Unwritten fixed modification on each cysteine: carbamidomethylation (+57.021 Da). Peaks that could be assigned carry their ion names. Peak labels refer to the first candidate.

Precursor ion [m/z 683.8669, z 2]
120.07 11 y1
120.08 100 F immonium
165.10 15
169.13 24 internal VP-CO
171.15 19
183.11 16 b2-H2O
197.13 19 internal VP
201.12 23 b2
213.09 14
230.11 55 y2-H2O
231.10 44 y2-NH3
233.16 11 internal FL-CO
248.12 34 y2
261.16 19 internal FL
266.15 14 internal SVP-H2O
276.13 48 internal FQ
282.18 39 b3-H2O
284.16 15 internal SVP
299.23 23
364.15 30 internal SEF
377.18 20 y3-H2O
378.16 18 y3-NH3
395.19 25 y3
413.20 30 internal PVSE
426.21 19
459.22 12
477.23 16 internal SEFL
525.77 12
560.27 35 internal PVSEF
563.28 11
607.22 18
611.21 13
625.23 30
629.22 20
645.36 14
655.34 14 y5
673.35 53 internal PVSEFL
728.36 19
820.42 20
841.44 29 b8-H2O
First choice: ISVPVSEFLFQT, probability 90%
Molecular formula: C65H99N13O19
Precursor mass error: +0.9 ppm
Explained intensity: 74%
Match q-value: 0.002
From protein: Secreted aspartic protease 5 (SAP5, P43094)
Location: 348-359
Neutral mass: 1365.719 Da
Specificity: one end was not made by the enzyme
Stretches of unproven order: I1-S2, V3-E7, F8-L9

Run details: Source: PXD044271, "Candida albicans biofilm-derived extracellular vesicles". The sample was sourced from Candida albicans. Experimental condition: strain: SC5314; material: biofilm-derived extracellular vesicles; medium: RPMI 1640 with HEPES; time: 48 h biofilm growth. Proteins were subjected to digestion with trypsin. Spectrometer: Q Exactive HF.